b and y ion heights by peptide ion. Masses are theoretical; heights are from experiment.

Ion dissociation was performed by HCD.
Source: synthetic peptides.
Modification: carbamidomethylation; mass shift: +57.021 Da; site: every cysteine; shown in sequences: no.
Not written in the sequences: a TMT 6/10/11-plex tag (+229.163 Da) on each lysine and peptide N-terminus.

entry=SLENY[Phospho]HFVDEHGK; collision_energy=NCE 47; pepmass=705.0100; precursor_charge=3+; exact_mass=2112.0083
285.682 ... 0.16 y3++ | 317.202 ... 0.31 b1 | 376.276 ... 0.31 y1 | 430.286 ... 0.27 b2 | 433.297 ... 0.87 y2 | 527.234 ... 0.15 b6++ |
559.329 ... 0.55 b3 | 570.356 ... 0.28 y3 | 673.372 ... 1.00 b4 | 699.399 ... 0.14 y4 | 814.426 ... 0.12 y5 | 913.494 ... 0.09 y6 |
916.401 ... 0.42 b5 | 1053.460 ... 0.04 b6 | 1060.562 ... 0.04 y7
END

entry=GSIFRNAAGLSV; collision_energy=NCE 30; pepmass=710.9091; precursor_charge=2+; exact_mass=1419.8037
118.086 ... 0.04 y1 | 205.118 ... 0.50 y2 | 375.224 ... 0.04 y4 | 446.261 ... 0.04 y5 | 452.764 ... 0.10 b6++ | 487.308 ... 0.09 b3 |
488.282 ... 0.12 b7++ | 523.801 ... 0.15 b8++ | 524.301 ... 0.12 y10++ | 552.312 ... 0.22 b9++ | 608.854 ... 0.97 b10++ | 634.376 ... 0.04 b4 |
652.370 ... 1.00 b11++ | 934.510 ... 0.05 y9 | 1046.594 ... 0.05 b8 | 1047.595 ... 0.06 y10 | 1103.616 ... 0.06 b9 | 1216.700 ... 0.09 b10
END

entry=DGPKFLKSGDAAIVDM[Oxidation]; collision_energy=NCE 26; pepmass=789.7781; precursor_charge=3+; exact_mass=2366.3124
166.053 ... 0.58 y1 | 281.080 ... 1.00 y2 | 345.197 ... 0.58 b1 | 380.149 ... 0.49 y3 | 493.233 ... 0.05 y4 | 558.845 ... 0.07 b6++ |
635.307 ... 0.10 y6 | 737.473 ... 0.15 b7++ | 867.014 ... 0.54 b10++ | 902.532 ... 0.14 b11++ | 938.051 ... 0.47 b12++ | 994.593 ... 0.75 b13++ |
1012.069 ... 0.20 y15++ | 1044.127 ... 0.51 b14++ | 1101.641 ... 0.25 b15++
END